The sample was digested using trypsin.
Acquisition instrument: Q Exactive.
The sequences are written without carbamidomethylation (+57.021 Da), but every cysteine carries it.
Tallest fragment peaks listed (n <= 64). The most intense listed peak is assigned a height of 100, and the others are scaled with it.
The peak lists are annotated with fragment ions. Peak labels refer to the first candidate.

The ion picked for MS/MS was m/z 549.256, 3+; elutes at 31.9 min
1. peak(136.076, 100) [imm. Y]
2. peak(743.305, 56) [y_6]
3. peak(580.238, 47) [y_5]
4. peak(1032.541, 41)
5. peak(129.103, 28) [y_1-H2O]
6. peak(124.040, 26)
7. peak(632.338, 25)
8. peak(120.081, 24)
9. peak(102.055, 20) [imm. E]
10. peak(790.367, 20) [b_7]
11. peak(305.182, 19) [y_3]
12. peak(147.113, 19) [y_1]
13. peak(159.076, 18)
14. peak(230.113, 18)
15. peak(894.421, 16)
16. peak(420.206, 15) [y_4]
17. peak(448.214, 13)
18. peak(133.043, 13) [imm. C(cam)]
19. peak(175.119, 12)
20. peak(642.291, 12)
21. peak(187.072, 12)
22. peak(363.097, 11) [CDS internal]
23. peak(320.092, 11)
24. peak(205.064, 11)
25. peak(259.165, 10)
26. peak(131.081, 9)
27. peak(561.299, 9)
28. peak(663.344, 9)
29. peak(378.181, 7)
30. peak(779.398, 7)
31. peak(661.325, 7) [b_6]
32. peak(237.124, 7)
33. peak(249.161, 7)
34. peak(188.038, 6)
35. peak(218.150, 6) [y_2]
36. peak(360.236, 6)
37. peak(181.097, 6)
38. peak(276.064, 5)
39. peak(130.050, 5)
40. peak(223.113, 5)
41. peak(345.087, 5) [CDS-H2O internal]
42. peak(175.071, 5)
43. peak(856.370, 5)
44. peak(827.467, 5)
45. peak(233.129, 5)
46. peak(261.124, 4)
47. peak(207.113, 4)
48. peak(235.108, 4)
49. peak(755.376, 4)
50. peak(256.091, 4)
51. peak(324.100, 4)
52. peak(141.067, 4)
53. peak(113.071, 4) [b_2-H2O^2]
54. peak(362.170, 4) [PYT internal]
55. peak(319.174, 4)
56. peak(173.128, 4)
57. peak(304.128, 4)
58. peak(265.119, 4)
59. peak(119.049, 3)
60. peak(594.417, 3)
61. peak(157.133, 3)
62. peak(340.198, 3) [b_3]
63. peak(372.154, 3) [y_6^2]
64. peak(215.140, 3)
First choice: KNPYTGELYCDSAK
Probability correct: 99%
Elemental formula: C71H108N18O25S; Calculated monoisotopic mass: 1644.7454 Da; Share of listed intensity explained: 48%; Bond coverage: 9 of 13; Neutral mass: 1644.746 Da; Residues whose order the peaks leave open: K1-P3, Y4-G6
Further peaks fit a co-eluting peptide: GM(ox)DFAIESGR, charge 2, m/z 549.75; its peaks: 175.119 y_1, 205.064 b_2, 319.174 y_3, 320.092 b_3, 448.214 y_4, 561.299 y_5, 632.338 y_6